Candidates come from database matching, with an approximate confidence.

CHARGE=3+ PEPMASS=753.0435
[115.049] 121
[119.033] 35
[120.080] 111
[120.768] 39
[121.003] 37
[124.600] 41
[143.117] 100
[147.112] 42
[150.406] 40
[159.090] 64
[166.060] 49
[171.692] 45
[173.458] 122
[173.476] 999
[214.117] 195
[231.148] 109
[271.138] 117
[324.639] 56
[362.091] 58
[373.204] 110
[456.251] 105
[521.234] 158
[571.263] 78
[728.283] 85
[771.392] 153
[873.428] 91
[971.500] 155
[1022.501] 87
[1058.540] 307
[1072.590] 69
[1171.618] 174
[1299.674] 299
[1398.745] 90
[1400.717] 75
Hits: {"(carb)-AVGNMDDLVGALSSLSDLHATK": "85%", "anything else": "15%"}
Modified residues: carbamylation on the N-terminus; Share of listed intensity explained: 42%; Backbone bonds with an ion: 11 of 21; Taxon: Labeo rohita
Ions assigned: {"y10": 1058.54, "y13": 1299.67, "b2": 214.12, "y11": 1171.62, "y9": 971.50, "y7": 771.39, "b1": 115.05, "b3": 271.14, "y4": 456.25, "y14": 1398.75, "y20 2+": 1022.50, "y1": 147.11}

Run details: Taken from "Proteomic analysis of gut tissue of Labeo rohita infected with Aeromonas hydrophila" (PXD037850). The sample was prepared from Labeo rohita. Recorded for this sample: material: intestine tissue; treatment: vehicle (PBS injection); time: 48 hours post infection. Proteolytic enzyme: trypsin. These are HCD spectra acquired on Orbitrap Fusion.